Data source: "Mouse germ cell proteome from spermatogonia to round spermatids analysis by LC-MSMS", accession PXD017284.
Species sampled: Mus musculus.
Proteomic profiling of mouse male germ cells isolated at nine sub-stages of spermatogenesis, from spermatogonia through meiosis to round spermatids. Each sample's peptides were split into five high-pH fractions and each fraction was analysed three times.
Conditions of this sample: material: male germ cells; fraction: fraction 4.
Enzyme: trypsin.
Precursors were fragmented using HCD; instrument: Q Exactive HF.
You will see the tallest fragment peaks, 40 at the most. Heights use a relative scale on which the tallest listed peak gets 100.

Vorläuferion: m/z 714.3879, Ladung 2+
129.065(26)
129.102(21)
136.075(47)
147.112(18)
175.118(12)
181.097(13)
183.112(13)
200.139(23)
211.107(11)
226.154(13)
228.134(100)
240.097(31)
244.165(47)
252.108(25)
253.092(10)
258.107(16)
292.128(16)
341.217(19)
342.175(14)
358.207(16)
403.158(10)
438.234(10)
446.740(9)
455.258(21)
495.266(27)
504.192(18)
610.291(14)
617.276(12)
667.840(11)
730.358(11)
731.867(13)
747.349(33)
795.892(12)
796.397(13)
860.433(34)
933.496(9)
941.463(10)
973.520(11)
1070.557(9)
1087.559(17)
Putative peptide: INLNLIHDHNPK (prob. 99%)
Precursor mass error: -4.8 ppm; Intensity explained: 63%; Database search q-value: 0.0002; Protein: Elongator complex protein 1 (Elp1, Q7TT37); Location: 751-762; Taxon: Mus musculus; Neutral mass: 1426.761 Da
Assignments:
228.134 b2
244.165 y2
860.433 y7
747.349 y6
495.266 y4
252.108 internal HN
200.139 a2
129.102 y1-H2O
455.258 b4
341.217 b3
147.112 y1
504.192 internal HDHN
1087.559 y9
358.207 y3
342.175 internal NLN
610.291 y5
226.154 y2-H2O
211.107 b2-NH3
973.520 y8
438.234 b4-NH3
253.092 internal HD